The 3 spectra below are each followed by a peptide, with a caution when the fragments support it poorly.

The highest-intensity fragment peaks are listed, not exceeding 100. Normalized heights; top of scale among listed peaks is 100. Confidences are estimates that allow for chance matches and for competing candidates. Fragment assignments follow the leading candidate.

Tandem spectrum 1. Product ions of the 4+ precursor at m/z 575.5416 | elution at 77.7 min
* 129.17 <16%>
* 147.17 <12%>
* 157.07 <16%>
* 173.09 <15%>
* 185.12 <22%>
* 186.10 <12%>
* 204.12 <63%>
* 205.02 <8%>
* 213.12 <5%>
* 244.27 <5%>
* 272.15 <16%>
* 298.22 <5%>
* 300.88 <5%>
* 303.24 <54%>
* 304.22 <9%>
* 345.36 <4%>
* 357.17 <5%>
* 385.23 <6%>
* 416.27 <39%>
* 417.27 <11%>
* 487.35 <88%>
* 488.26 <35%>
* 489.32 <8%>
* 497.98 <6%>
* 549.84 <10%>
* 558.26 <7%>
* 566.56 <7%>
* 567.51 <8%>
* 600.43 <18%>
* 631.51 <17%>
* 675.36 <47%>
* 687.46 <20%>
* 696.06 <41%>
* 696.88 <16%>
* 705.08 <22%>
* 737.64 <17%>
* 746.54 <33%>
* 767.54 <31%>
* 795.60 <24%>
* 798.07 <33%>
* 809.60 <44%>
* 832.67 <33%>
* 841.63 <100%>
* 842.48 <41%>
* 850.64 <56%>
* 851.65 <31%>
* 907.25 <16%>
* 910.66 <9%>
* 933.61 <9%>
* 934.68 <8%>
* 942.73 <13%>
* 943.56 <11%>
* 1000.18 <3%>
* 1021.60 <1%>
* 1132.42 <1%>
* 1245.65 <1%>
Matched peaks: 487.35 -> y5, 204.12 -> y2, 850.64 -> b14 2+, 303.24 -> y3, 675.36 -> y18 3+, 696.06 -> b11-H2O 2+, 416.27 -> y4, 488.26 -> y5 isotope, 798.07 -> b13-H2O 2+, 746.54 -> b12-H2O 2+, 705.08 -> b11 2+, 687.46 -> y7, 600.43 -> y6, 631.51 -> b10-H2O 2+, 129.17 -> y1-H2O, 907.25 -> b15 2+, 942.73 -> b16 2+, 147.17 -> y1, 417.27 -> y4 isotope, 933.61 -> b16-H2O 2+, 558.26 -> y11-H2O 2+, 300.88 -> y6 2+, 244.27 -> y5 2+
Sequence: EM[Oxidation]ADRYDRLLETCSIALVGK (confidence 99%)
Calculated mass: 2298.1348 Da; Order taken from the database: E1-M2, A3-E11, T12-C13

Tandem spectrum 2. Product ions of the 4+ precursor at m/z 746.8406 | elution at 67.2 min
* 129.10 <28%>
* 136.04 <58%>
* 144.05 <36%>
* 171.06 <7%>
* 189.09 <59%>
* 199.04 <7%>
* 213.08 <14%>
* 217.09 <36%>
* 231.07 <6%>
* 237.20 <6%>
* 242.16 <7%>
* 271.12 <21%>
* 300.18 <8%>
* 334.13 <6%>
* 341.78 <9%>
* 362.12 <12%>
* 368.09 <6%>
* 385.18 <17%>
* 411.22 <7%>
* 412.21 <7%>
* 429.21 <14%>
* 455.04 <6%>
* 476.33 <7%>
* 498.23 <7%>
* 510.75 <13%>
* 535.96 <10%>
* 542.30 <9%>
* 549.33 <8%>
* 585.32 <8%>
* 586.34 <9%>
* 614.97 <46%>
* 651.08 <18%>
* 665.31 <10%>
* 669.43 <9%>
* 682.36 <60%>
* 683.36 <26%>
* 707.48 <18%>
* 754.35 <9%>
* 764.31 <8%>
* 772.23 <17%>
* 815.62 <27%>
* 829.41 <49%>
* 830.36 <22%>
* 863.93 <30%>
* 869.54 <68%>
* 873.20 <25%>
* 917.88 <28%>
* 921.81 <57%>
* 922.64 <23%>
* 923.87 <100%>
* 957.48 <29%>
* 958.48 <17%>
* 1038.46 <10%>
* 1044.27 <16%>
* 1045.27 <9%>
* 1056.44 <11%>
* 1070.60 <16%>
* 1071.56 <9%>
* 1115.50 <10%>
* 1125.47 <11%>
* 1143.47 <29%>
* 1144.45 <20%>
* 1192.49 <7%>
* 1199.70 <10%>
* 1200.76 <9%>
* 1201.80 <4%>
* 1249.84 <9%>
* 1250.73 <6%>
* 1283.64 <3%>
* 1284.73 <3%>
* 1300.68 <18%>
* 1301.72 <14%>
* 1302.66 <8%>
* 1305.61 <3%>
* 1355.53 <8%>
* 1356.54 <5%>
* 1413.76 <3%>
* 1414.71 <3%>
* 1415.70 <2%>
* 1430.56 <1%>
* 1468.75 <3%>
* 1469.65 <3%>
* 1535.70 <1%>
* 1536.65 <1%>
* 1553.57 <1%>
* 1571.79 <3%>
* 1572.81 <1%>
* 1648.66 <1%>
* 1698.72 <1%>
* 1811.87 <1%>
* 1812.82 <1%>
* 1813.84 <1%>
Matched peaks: 923.87 -> y25 3+, 869.54 -> y24 3+, 682.36 -> y6, 189.09 -> a2, 136.04 -> imm. Y, 921.81 -> y16 2+, 829.41 -> y7, 614.97 -> y16 3+, 217.09 -> b2, 863.93 -> y15-H2O 2+, 957.48 -> y8, 1143.47 -> b11, 815.62 -> y14 2+, 683.36 -> y6 isotope, 873.20 -> y15 2+, 830.36 -> y7 isotope, 271.12 -> y2, 1144.45 -> b11 isotope, 651.08 -> y11 2+, 707.48 -> y12 2+, 1300.68 -> y11, 772.23 -> y13 2+, 958.48 -> y8 isotope, 385.18 -> y3, 1070.60 -> y9, 1301.72 -> y11 isotope, 362.12 -> b3-H2O, 1056.44 -> b10, 1125.47 -> b11-H2O, 665.31 -> y6-NH3, 535.96 -> y9 2+, 1038.46 -> b10-H2O, 1199.70 -> y10, 669.43 -> b13-H2O 2+, 1071.56 -> y9 isotope, 341.78 -> y6 2+, 585.32 -> y5, 1355.53 -> b13, 498.23 -> y4, 199.04 -> b2-H2O, 368.09 -> y3-NH3, 1356.54 -> b13 isotope, 1571.79 -> b15, 1413.76 -> y12, 1414.71 -> y12 isotope, 1283.64 -> y11-NH3, 1284.73 -> y11-NH3 isotope, 1553.57 -> b15-H2O, 1572.81 -> b15 isotope
Sequence: DTYSDRSGSSSPDSEITELKFPSINHD (confidence 99%)
Calculated mass: 2983.3319 Da; Order taken from the database: D1-T2, S4-S10, H26-D27

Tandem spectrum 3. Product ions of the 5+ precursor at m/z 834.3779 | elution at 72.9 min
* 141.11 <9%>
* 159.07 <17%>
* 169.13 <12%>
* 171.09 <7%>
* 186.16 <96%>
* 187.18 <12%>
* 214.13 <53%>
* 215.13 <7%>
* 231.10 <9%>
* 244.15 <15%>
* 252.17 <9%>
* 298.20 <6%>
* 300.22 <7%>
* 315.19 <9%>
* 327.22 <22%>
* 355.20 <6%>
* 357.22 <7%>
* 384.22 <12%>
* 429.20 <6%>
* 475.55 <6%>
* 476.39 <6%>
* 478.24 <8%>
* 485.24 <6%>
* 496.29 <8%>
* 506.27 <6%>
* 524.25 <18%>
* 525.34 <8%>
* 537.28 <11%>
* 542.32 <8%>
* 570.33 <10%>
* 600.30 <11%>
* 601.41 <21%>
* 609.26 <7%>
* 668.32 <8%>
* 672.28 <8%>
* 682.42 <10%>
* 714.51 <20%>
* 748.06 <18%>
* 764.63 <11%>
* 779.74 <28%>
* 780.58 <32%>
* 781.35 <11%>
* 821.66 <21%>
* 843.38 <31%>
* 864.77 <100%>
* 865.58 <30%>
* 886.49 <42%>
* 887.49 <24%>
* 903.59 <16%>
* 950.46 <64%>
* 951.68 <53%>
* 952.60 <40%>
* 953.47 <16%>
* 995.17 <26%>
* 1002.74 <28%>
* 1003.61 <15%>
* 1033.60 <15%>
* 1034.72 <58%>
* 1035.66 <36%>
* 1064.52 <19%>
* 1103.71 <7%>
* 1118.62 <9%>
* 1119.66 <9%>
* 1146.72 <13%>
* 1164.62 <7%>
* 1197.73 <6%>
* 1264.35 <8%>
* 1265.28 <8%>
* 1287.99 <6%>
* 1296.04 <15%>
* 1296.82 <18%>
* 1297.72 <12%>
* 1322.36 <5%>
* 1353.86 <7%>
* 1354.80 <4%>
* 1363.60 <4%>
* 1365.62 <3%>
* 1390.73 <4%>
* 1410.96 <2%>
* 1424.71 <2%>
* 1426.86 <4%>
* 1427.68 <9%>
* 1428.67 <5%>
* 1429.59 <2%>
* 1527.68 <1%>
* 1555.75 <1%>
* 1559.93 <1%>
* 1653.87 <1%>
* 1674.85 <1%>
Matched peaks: 864.77 -> y24 3+, 186.16 -> a2, 950.46 -> y9, 1034.72 -> y19 2+, 214.13 -> b2, 995.17 -> y27 3+, 327.22 -> b3, 601.41 -> y11 2+, 714.51 -> y13 2+, 1064.52 -> y10, 159.07 -> imm. W, 1296.04 -> y24 2+, 1146.72 -> y21 2+, 384.22 -> b4, 537.28 -> y5, 570.33 -> b5, 1427.68 -> y13, 542.32 -> a5, 668.32 -> y6, 1353.86 -> y25 2+, 1428.67 -> y13 isotope, 1674.85 -> b15
Sequence: NVLGWQDANSTEFDPTTSHPVVVDMPEHNPGQMGGTM[Oxidation]R (confidence 80%); or NVLGWQDANSTEFDPTTSHPVVVDMPEHNPGQM[Oxidation]GGTMR (confidence 15%)

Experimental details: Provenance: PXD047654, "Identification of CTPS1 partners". Source species: Homo sapiens. Sample conditions: strain: HEK293T; material: cells; extract: GFP-Trap immunoprecipitate, on-bead tryptic digest. The proteins were cleaved with trypsin. How were the spectra acquired? On Orbitrap Fusion, using HCD. Fragment masses are of low resolution, good to about 0.5 m/z.